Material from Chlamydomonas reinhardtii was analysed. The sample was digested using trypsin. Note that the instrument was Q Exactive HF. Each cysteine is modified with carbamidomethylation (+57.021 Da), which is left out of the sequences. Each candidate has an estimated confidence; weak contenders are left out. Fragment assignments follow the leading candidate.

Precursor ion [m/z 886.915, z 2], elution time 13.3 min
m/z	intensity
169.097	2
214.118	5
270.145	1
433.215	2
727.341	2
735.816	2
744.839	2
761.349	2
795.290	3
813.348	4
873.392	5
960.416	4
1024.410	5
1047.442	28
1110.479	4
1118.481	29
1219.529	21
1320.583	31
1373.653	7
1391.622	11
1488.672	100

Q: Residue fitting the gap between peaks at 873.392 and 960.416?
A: For a gap of 87.024, the match is serine (S), with residue mass 87.032.

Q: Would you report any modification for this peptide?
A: No, none to report.

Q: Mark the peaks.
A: y5 (433.215), y8 +YNY (873.392), y9 +S (960.416), y10 +S (1047.442), y11 +A (1118.481), y12 +T (1219.529), y13 +T (1320.583), y14 +A (1391.622), y15 +P (1488.672), y15++ (744.839), b3 +AAA (214.118), internal-AP (169.097), internal-PAT (270.145)

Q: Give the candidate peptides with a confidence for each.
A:
1. AAAAPATTASSYNYGGGSR: near certain, 99%

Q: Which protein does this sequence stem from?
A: Uncharacterized protein (CHLRE_14g626500v5, A0A2K3CYC1), residues 252 to 270.

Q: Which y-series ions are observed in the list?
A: y5, y8, y9, y10, y11, y12, y13, y14 and y15.